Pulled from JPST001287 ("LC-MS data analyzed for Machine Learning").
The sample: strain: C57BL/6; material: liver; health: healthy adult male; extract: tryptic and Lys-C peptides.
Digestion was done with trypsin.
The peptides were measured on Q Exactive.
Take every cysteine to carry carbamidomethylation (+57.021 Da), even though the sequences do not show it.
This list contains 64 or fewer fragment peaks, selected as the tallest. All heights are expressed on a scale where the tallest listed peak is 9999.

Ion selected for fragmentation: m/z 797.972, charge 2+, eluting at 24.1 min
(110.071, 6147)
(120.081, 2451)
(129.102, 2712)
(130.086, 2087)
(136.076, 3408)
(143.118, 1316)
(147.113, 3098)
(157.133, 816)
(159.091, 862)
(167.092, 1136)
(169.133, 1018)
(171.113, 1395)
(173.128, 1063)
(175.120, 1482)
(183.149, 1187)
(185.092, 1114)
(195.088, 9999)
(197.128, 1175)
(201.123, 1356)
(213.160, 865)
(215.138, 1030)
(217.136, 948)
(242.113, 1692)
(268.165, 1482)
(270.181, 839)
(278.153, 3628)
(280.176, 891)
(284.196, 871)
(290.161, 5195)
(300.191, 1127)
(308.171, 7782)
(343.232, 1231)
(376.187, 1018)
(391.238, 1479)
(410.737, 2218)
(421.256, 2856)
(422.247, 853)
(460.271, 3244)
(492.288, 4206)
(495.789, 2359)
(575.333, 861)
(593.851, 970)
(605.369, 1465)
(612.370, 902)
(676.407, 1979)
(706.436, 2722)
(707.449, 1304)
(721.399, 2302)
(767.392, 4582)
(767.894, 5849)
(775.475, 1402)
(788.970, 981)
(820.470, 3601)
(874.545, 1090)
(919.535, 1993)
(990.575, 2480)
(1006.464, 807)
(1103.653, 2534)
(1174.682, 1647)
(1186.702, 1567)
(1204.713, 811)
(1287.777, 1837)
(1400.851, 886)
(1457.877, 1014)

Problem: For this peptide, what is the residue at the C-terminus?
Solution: Lysine, K.

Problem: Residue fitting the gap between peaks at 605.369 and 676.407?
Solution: Delta = 71.038; match: alanine (A) (residue mass 71.037).

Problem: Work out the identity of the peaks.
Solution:
- 147.113: y1 +K
- 278.153: y2 +M
- 391.238: y3 +L
- 605.369: y5 +LT
- 676.407: y6 +A
- 775.475: y7 +V
- 874.545: y8 +V
- 1174.682: y11 +ATQ
- 1287.777: y12 +L
- 1400.851: y13 +I
- 1457.877: y14 +G
- 195.088: b2 +HG
- 308.171: b3 +I
- 421.256: b4 +L
- 492.288: b5 +A
- 721.399: b7 +TQ
- 820.470: b8 +V
- 410.737: b8++
- 919.535: b9 +V
- 460.271: b9++
- 990.575: b10 +A
- 495.789: b10++
- 1103.653: b11 +L
- 1204.713: b12 +T
- 129.102: y1-H2O
- 130.086: y1-NH3
- 290.161: b3-H2O
- 575.333: b6-H2O
- 1186.702: b12-H2O
- 593.851: b12-H2O++
- 167.092: a2
- 280.176: a3
- 788.970: p-H2O++
- 143.118: int(GI-CO)
- 171.113: int(GI)
- 197.128: int(LT-H2O)
- 215.138: int(LT)
- 270.181: int(VVA)
- 284.196: int(GIL)
- 110.071: imm(H)

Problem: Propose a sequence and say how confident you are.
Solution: HGILATQVVALTLMK - confident, 99%

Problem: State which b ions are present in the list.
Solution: b2, b3, b4, b5, b7, b8, b9, b10, b11 and b12.

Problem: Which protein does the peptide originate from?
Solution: L-gulonolactone oxidase (Gulo, P58710), residues 133 to 147.

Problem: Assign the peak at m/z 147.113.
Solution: At m/z 147.113 the ion is y1, which denotes the last residue (K), charge 1+.